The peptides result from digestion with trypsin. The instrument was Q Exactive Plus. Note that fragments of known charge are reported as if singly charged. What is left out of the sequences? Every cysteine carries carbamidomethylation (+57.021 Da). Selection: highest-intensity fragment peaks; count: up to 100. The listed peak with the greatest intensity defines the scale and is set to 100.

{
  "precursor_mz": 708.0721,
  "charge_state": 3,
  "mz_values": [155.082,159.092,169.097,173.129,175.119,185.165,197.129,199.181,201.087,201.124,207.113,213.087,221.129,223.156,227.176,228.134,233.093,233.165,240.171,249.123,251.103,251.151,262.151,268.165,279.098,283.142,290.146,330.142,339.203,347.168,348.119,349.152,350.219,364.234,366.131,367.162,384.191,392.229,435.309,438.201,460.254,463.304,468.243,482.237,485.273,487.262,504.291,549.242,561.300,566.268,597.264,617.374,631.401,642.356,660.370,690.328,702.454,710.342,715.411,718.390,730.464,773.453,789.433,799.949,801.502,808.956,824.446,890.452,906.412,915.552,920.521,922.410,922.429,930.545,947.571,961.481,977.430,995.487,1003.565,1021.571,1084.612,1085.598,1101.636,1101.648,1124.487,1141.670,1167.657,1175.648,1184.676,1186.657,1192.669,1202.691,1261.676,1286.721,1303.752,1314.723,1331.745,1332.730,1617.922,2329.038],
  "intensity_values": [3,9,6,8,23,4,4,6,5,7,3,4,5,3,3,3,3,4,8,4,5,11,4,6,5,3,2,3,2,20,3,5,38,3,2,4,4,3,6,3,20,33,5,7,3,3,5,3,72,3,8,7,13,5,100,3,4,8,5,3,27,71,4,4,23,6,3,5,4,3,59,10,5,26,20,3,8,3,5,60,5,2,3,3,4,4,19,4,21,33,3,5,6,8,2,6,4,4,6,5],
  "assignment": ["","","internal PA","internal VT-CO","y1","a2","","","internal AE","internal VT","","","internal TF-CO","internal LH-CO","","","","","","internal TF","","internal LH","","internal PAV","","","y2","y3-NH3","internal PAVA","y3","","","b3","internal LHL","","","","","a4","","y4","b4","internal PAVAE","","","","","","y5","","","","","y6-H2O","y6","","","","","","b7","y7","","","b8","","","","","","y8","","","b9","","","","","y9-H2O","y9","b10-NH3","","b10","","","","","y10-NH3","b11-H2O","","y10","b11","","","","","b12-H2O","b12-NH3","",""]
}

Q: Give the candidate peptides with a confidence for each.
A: VLHLPAVAEK(+43.01)TFLVTIGDR [0.90]

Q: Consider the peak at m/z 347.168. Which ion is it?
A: mz=347.168; ion=y3; description=the last 3 residues (GDR), charge 1+

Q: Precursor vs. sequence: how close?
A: The error is -0.1 ppm, given a calculated m/z of 708.0722.

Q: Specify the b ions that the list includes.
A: b3, b4, b7, b8, b9, b10 and b11.

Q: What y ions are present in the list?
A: y1, y2, y3, y4, y5, y6, y7, y8, y9 and y10.